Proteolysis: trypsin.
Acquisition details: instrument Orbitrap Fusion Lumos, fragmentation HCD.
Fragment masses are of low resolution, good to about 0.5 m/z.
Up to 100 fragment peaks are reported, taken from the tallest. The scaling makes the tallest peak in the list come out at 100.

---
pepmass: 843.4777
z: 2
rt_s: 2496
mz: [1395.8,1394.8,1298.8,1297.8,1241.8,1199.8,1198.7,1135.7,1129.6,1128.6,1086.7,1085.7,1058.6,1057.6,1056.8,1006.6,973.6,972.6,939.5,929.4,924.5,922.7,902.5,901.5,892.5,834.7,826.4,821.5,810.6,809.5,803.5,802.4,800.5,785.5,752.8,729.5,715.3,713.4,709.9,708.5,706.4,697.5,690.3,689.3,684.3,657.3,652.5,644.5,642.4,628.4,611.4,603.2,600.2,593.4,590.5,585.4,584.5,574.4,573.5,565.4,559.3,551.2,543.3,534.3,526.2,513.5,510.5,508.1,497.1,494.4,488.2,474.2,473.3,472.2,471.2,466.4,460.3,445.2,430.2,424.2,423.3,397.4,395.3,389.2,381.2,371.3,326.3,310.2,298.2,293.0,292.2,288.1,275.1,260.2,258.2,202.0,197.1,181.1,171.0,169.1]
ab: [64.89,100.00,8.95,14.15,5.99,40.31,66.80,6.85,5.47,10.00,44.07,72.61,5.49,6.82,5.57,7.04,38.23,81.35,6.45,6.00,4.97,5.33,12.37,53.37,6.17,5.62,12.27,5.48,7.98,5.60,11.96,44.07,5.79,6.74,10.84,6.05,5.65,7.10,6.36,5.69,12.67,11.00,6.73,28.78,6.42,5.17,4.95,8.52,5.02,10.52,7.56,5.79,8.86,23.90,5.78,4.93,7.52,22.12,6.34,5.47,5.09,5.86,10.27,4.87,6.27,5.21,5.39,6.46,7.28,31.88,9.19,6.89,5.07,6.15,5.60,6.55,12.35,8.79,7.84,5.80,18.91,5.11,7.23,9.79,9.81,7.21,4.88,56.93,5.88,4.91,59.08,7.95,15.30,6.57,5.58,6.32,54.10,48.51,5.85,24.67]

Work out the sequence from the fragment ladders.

The 2+ precursor at m/z 843.4777 corresponds to a neutral mass of 1684.941 Da.

Series: y; read from: C-terminus; start: water plus a proton (19.018):
y2 260.2: +241.2 = a gap that may be K/Q + L/I (this step gives no order)
y4 460.3: +200.1 = a gap that may be A + E, or C + P, or L/I + S, or T + V (this step gives no order)
y5 574.4: +114.1 = N
y6 689.3: +114.9 = D
y7 802.4: +113.1 = L/I
y8 901.5: +99.1 = V
y9 972.6: +71.1 = A
y10 1085.7: +113.1 = L/I
y11 1198.7: +113.0 = L/I
y12 1297.8: +99.1 = V
y13 1394.8: +97.0 = P
Interval from the last y ion to the full peptide (MH+): 291.1 = a gap that may be K/Q + Y (this step gives no order)

For the b series, read from the N-terminus and start from a proton (1.007):
b2 292.2: +291.2 = a gap that may be K/Q + Y (this step gives no order)
b4 488.2: +196.0 = a gap that may be P + V (this step gives no order)
b(n) 785.5: +297.3 = an unassigned stretch

What the steps support is [291.2 Da]PVLLAVLDN[200.1 Da][241.2 Da]; they leave the rest open. Read L as L or I.

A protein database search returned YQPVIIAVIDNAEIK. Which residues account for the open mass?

- YQ: calculated 291.122, observed 291.2
- AE: calculated 200.080, observed 200.1
- IK: calculated 241.179, observed 241.2
Total: 1684.940 Da calculated, 1684.941 Da from the precursor.

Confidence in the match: secure, 99%
Assigned peaks: 1394.8 = y13 | 972.6 = y9 | 1085.7 = y10 | 1198.7 = y11 | 1395.8 = y13+i | 292.2 = b2 | 901.5 = y8 | 802.4 = y7 | 1086.7 = y10+i | 1199.8 = y11+i | 973.6 = y9+i | 689.3 = y6 | 574.4 = y5 | 275.1 = b2-NH3 | 1297.8 = y12 | 902.5 = y8+i | 460.3 = y4 | 803.5 = y7+i | 697.5 = b6-NH3 | 543.3 = y10²⁺ | 389.2 = b3 or y3 | 488.2 = b4 | 1298.8 = y12+i | 600.2 = y11²⁺ | 584.5 = b5-NH3 | 785.5 = b7 | 690.3 = y6+i | 260.2 = y2 | 573.5 = a5 | 471.2 = b4-NH3